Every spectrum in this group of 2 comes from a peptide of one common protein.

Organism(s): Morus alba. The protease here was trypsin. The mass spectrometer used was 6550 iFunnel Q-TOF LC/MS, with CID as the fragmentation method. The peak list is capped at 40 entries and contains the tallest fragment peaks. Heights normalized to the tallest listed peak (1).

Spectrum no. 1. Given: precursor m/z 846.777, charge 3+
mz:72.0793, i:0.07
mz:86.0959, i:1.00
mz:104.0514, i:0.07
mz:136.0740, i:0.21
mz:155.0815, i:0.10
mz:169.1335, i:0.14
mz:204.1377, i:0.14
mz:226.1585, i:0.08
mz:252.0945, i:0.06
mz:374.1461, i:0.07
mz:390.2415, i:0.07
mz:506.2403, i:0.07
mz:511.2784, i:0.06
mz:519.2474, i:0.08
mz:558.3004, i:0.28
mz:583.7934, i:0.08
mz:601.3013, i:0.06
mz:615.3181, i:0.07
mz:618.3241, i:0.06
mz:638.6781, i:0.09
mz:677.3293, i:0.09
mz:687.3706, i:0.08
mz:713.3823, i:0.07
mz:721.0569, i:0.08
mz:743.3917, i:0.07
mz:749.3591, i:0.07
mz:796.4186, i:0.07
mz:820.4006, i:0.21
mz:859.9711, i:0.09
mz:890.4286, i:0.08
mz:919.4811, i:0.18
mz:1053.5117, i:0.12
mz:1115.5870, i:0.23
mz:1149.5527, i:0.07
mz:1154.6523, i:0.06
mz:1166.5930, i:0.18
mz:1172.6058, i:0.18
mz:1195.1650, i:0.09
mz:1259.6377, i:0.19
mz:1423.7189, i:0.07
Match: PFFNGLVDYIISGPVVAMVWEGK, 99%
Matched peaks: 204.1377 y2 +GK, 519.2474 y4 +WE, 618.3241 y5 +V, 749.3591 y6 +M, 820.4006 y7 +A, 919.4811 y8 +V, 1115.5870 y10 +PV, 558.3004 y10++, 1172.6058 y11 +G, 1259.6377 y12 +S, 506.2403 b4, 890.4286 b8, 1053.5117 b9 +Y, 1166.5930 b10 +I, 1423.7189 b13 +ISG, 601.3013 y5-NH3, 1149.5527 b10-NH3, 155.0815 internal-GP, 72.0793 immonium V, 86.0959 immonium L/I, 104.0514 immonium M, 136.0740 immonium Y

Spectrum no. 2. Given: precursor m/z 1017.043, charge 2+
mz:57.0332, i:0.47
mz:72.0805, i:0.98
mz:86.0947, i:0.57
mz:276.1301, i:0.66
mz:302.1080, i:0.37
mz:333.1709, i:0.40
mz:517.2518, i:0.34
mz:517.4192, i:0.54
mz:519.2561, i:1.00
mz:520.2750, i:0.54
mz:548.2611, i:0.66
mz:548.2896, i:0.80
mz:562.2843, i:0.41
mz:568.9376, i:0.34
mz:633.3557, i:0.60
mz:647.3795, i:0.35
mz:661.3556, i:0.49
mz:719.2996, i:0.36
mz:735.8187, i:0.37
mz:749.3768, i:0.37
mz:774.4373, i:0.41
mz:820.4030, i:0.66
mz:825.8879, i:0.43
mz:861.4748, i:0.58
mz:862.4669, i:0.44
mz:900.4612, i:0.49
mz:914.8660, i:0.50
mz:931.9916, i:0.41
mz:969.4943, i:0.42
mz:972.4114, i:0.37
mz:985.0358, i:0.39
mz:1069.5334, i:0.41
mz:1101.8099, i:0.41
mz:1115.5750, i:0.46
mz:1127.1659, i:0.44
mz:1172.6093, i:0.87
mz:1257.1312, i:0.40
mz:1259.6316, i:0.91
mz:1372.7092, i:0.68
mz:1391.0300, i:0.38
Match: GLVDYIISGPVVAMVWEGK, 99%
Matched peaks: 333.1709 y3 +EGK, 519.2561 y4 +W, 749.3768 y6 +MV, 820.4030 y7 +A, 1115.5750 y10 +PVV, 1172.6093 y11 +G, 1259.6316 y12 +S, 1372.7092 y13 +I, 931.9916 y17++, 548.2611 b5, 661.3556 b6 +I, 774.4373 b7 +I, 861.4748 b8 +S, 520.2750 a5, 633.3557 a6, 72.0805 immonium V, 86.0947 immonium L/I

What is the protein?
Nucleoside diphosphate kinase (L484_001634, W9SL33, Morus notabilis).

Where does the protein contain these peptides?
PFFNGLVDYIISGPVVAMVWEGK (56-78), GLVDYIISGPVVAMVWEGK (60-78).

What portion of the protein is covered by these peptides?
Sequence coverage is 16% (23 of 148 residues).